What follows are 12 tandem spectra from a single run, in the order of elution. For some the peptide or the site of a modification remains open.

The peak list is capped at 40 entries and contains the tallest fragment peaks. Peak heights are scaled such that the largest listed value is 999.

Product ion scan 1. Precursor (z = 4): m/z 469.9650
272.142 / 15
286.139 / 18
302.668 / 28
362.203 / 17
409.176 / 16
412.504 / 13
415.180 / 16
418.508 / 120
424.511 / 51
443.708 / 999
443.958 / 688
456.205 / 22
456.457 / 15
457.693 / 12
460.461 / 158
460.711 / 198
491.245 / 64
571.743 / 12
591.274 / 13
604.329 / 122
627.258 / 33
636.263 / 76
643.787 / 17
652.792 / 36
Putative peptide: KEEPSGEHM[Oxidation]TELENTK isolated at M+2
ID confidence: toss-up, 55%
Close rivals: KEEPSGEH[Oxidation]MTELENTK isolated at M+2 (long shot, 5%)
Assignments, assuming the first: [(362.203, "y3"), (491.245, "y4"), (604.329, "y5"), (302.668, "y5 2+"), (652.792, "y11 2+"), (286.139, "b5 2+"), (571.743, "b10 2+"), (636.263, "b11 2+"), (424.511, "b11 3+"), (643.787, "y11-H2O 2+"), (627.258, "b11-H2O 2+")]

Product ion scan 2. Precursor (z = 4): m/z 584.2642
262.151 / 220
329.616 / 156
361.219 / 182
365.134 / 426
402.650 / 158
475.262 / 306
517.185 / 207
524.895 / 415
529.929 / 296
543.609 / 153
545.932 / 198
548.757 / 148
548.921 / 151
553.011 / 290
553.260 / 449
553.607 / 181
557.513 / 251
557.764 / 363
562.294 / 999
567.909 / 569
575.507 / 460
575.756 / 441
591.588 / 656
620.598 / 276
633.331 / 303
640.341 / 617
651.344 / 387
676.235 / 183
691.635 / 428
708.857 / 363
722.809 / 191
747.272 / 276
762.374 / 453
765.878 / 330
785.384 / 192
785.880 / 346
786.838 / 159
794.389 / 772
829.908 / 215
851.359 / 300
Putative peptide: H[Oxidation]TSC[Carbamidomethyl]SSAGNDSKPVQEASNVSR
ID confidence: likely, 70%
Assignments: [(262.151, "y2"), (361.219, "y3"), (475.262, "y4"), (562.294, "y5"), (633.331, "y6"), (762.374, "y7"), (651.344, "y12 2+"), (708.857, "y13 2+"), (765.878, "y14 2+"), (794.389, "y15 2+"), (529.929, "y15 3+"), (829.908, "y16 2+"), (553.607, "y16 3+"), (676.235, "b6"), (747.272, "b7"), (402.650, "b8 2+"), (517.185, "b10 2+"), (722.809, "b14 2+"), (786.838, "b15 2+"), (524.895, "b15 3+"), (851.359, "b16 2+"), (567.909, "b16 3+"), (591.588, "b17 3+"), (620.598, "b18 3+"), (691.635, "b20 3+"), (785.384, "y15-H2O 2+"), (785.880, "y15-NH3 2+"), (329.616, "b6-H2O 2+"), (365.134, "b7-H2O 2+")]

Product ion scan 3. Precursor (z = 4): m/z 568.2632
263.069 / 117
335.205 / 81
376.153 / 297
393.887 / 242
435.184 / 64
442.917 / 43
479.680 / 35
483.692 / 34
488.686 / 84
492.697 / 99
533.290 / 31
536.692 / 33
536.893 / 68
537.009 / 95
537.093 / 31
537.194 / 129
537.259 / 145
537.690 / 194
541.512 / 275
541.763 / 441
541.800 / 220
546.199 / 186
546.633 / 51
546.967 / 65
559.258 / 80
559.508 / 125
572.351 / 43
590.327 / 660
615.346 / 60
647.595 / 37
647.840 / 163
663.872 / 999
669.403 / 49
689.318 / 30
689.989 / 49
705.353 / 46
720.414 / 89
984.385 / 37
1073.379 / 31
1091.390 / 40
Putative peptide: W[Dioxidation]LHC[Carbamidomethyl]MTDDPPTTNPPTARK
ID confidence: long shot, 20%
Close rivals: WLHC[Carbamidomethyl]M[Dioxidation]TDDPPTTNPPTARK (long shot, 15%)
Assignments, assuming the first: [(572.351, "y5"), (669.403, "y6"), (335.205, "y6 2+"), (541.800, "y10 2+"), (590.327, "y11 2+"), (393.887, "y11 3+"), (647.840, "y12 2+"), (705.353, "y13 2+"), (488.686, "b7 2+"), (1091.390, "b8"), (546.199, "b8 2+"), (533.290, "y10-NH3 2+"), (479.680, "b7-H2O 2+"), (1073.379, "b8-H2O"), (537.194, "b8-H2O 2+")]

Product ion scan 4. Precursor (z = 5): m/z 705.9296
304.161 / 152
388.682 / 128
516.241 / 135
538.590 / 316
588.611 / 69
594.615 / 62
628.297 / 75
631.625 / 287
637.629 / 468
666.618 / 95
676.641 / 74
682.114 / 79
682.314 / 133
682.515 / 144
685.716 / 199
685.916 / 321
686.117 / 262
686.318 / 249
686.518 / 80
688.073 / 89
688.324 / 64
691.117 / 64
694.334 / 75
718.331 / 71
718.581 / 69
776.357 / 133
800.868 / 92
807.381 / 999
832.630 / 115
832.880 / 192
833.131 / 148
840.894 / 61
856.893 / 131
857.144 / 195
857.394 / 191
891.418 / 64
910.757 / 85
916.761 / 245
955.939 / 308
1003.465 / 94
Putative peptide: VPEVTESHTTRDAEQTEPEQREPTPYPDER isolated at M+2
ID confidence: toss-up, 60%
Assignments: [(304.161, "y2"), (516.241, "y4"), (776.357, "y6"), (388.682, "y6 2+"), (694.334, "y11 2+"), (807.381, "y13 2+"), (538.590, "y13 3+"), (685.716, "y29 5+"), (840.894, "b15 2+"), (891.418, "b16 2+"), (594.615, "b16 3+"), (955.939, "b17 2+"), (637.629, "b17 3+"), (916.761, "b24 3+"), (1003.465, "b26 3+"), (685.916, "y29 5+ isotope"), (686.117, "y29 5+ 2nd isotope"), (686.318, "y29 5+ 3rd isotope")]

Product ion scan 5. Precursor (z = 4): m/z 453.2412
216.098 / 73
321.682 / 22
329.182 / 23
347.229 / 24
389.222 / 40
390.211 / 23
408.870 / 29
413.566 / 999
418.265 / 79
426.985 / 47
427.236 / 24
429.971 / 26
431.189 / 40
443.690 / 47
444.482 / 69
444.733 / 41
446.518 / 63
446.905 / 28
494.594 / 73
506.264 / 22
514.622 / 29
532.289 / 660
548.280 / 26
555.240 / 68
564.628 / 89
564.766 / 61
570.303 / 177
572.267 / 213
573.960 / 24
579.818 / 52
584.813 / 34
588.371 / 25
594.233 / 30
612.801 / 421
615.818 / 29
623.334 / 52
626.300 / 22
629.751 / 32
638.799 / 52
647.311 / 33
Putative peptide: TNLQDVRHEEAVASLK
ID confidence: near certain, 99%
Molecular formula: C76H128N24O27
Cleavages seen: 7 of 15
Specificity: one end was not made by the enzyme
Assignments: [(347.229, "y3"), (418.265, "y4"), (588.371, "y6"), (413.566, "y11 3+"), (494.594, "y13 3+"), (532.289, "y14 3+"), (216.098, "b2"), (329.182, "b3"), (572.267, "b5"), (647.311, "b11 2+"), (555.240, "b5-NH3"), (638.799, "b11-NH3 2+")]

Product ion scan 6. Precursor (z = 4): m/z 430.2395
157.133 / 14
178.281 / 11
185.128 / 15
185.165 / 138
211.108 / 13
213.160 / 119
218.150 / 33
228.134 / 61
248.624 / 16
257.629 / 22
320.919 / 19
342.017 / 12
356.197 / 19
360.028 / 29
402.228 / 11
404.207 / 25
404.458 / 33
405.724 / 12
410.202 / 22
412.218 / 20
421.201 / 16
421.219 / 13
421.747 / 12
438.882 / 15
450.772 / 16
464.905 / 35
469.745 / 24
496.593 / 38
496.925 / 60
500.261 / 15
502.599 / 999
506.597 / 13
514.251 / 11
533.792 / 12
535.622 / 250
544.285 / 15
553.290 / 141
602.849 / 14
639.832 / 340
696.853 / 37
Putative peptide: IVLNPDKPVVEW[Oxidation]HR
ID confidence: toss-up, 50%
Close rivals: IVLNPDKPVVEWH[Oxidation]R (long shot, 20%)
Assignments, assuming the first: [(514.251, "y3"), (257.629, "y3 2+"), (421.219, "y6 2+"), (469.745, "y7 2+"), (533.792, "y8 2+"), (356.197, "y8 3+"), (639.832, "y10 2+"), (696.853, "y11 2+"), (464.905, "y11 3+"), (502.599, "y12 3+"), (535.622, "y13 3+"), (213.160, "b2"), (602.849, "b11 2+"), (412.218, "y6-H2O 2+"), (185.165, "a2"), (228.134, "internal LN")]

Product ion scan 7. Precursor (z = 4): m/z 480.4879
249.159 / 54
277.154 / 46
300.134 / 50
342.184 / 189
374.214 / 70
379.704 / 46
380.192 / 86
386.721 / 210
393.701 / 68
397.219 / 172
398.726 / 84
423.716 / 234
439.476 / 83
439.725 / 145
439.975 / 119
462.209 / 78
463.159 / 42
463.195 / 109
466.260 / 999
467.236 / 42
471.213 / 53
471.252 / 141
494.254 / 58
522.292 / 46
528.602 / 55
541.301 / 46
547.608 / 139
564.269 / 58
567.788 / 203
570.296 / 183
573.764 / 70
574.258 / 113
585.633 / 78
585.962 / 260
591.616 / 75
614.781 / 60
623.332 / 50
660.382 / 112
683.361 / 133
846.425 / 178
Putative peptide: unassigned

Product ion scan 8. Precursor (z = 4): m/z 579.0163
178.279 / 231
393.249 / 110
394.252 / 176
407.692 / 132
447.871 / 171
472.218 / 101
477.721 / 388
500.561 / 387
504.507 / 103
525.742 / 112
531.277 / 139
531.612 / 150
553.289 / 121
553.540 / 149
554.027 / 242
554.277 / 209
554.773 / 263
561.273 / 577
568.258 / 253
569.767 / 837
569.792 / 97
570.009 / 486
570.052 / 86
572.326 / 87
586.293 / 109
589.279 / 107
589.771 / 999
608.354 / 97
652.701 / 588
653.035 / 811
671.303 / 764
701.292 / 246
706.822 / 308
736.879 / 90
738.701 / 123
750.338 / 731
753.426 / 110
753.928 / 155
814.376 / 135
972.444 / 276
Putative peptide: QYFDFLSAYGAVSQ[Deamidated]GHC[Carbamidomethyl]HPK
ID confidence: likely, 70%
Assignments: [(525.742, "y9 2+"), (589.771, "y11 2+"), (671.303, "y12 2+"), (447.871, "y12 3+"), (706.822, "y13 2+"), (750.338, "y14 2+"), (500.561, "y14 3+"), (701.292, "b5"), (814.376, "b6"), (972.444, "b8")]

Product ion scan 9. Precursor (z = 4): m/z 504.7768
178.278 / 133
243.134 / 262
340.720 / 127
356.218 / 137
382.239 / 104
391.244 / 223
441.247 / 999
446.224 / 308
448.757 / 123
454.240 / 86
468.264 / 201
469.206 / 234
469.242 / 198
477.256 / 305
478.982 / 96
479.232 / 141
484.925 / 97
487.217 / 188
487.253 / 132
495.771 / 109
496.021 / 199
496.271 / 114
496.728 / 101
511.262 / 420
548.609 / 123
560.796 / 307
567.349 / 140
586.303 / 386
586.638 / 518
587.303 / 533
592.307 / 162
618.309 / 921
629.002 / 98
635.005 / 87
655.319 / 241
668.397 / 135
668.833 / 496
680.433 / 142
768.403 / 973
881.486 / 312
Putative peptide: IKIPDLTDVNAIDRW[Trp->Kynurenin]SR
ID confidence: likely, 80%
Assignments: [(454.240, "y7 2+"), (511.262, "y8 2+"), (560.796, "y9 2+"), (618.309, "y10 2+"), (668.833, "y11 2+"), (446.224, "y11 3+"), (592.307, "y15 3+"), (635.005, "y16 3+"), (567.349, "b5"), (680.433, "b6"), (340.720, "b6 2+"), (391.244, "b7 2+"), (448.757, "b8 2+"), (382.239, "b7-H2O 2+")]

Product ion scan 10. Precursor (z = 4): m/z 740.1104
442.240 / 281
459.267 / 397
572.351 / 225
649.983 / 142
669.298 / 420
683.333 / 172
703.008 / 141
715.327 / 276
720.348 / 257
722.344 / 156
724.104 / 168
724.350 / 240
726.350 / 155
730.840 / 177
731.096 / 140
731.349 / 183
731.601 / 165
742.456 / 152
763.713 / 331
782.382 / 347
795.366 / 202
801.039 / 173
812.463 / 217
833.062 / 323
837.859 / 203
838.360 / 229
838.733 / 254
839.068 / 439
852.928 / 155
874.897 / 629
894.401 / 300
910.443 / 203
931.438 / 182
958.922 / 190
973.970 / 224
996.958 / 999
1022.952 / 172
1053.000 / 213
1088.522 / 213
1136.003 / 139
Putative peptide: no reliable match

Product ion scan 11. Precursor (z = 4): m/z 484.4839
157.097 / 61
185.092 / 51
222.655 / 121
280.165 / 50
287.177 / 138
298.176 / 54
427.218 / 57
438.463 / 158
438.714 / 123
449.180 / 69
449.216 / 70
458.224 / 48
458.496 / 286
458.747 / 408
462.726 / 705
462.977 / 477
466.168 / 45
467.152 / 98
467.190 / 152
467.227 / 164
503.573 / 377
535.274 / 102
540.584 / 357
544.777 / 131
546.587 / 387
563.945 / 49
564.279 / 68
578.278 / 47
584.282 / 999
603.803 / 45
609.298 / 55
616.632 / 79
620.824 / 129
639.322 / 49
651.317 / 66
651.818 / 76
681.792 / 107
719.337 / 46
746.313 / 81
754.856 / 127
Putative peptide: SPLEAC[Carbamidomethyl]AHSFFDELRR
ID confidence: near certain, 99%
Molecular formula: C84H127N25O26S
Cleavages seen: 10 of 15
Specificity: one end was not made by the enzyme
Assignments: [(222.655, "y3 2+"), (287.177, "y4 2+"), (535.274, "y8 2+"), (603.803, "y9 2+"), (639.322, "y10 2+"), (719.337, "y11 2+"), (754.856, "y12 2+"), (503.573, "y12 3+"), (546.587, "y13 3+"), (584.282, "y14 3+"), (438.463, "y14 4+"), (616.632, "y15 3+"), (462.726, "y15 4+"), (185.092, "b2"), (298.176, "b3"), (427.218, "b4"), (681.792, "b12 2+"), (746.313, "b13 2+"), (280.165, "b3-H2O"), (157.097, "a2"), (438.714, "y14 4+ isotope"), (462.977, "y15 4+ isotope")]

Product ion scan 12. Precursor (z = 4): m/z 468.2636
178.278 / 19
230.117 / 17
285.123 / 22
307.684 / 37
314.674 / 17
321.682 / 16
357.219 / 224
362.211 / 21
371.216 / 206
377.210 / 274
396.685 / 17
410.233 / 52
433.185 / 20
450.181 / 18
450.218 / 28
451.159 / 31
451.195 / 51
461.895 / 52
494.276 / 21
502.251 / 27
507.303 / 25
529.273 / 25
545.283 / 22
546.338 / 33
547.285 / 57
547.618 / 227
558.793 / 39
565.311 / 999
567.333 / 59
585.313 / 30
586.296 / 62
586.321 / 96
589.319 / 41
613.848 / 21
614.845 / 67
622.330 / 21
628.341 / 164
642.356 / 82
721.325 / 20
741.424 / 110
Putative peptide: ISRDGIVPFLQVFGHGK
ID confidence: very likely, 90%
Molecular formula: C87H136N24O22
Cleavages seen: 6 of 16
Specificity: one end was not made by the enzyme
Assignments: [(545.283, "y5"), (565.311, "y10 2+"), (377.210, "y10 3+"), (614.845, "y11 2+"), (410.233, "y11 3+"), (586.321, "y16 3+"), (529.273, "b5"), (642.356, "b6"), (321.682, "b6 2+"), (741.424, "b7"), (371.216, "b7 2+"), (613.848, "b11 2+"), (362.211, "b7-H2O 2+")]

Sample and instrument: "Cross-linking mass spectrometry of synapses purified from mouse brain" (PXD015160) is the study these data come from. Sample from Mus musculus. Cross-linking mass spectrometry of mouse hippocampal synaptosomes cross-linked with DSSO to map synaptic protein complexes. Three biologically independent replicates were analysed, each fractionated by strong cation exchange. Recorded for this sample: material: hippocampal synaptosomes; treatment: DSSO cross-linking. Peptides were generated by digestion with trypsin. Instrument = LTQ Orbitrap; fragmentation = CID.